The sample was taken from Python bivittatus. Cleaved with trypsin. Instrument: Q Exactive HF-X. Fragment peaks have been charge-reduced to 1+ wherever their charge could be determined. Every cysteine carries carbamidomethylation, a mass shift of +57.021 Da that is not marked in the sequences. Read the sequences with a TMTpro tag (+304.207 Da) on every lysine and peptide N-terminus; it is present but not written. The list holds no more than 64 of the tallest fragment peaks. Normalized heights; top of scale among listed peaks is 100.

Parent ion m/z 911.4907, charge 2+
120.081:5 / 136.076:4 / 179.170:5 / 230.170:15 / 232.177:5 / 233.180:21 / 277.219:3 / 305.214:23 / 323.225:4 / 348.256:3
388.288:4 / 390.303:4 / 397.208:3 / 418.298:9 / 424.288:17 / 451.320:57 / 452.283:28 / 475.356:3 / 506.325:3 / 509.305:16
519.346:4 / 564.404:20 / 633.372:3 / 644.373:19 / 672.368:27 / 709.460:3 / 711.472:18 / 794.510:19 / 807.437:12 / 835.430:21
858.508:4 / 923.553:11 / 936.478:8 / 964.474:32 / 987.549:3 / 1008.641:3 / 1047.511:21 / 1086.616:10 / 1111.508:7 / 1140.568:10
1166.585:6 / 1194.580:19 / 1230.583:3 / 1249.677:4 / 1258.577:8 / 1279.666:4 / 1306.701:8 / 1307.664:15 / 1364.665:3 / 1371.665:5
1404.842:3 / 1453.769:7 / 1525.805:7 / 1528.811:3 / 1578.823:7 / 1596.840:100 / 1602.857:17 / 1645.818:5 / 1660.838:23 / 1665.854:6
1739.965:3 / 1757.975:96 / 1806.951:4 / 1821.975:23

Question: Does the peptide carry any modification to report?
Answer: Yes, this peptide carries oxidation on M6.

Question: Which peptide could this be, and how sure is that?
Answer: FGYYEM[Oxidation]FIK - 99%

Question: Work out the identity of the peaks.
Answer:
451.320  y1+
564.404  y2+
711.472  y3+
858.508  y4+
987.549  y5+
452.283  b1+
509.305  b2+
672.368  b3+
835.430  b4+
964.474  b5+
1111.508  b6+
1258.577  b7+
1371.665  b8+
794.510  y4-CH4SO+
923.553  y5-CH4SO+
1086.616  y6-CH4SO+
1249.677  y7-CH4SO+
1306.701  y8-CH4SO+
1047.511  b6-CH4SO+
1194.580  b7-CH4SO+
1307.664  b8-CH4SO+
424.288  a1+
644.373  a3+
807.437  a4+
936.478  a5+
1230.583  a7+
1821.975  parent+
120.081  Imm-F
136.076  Imm-Y
305.214  whole tag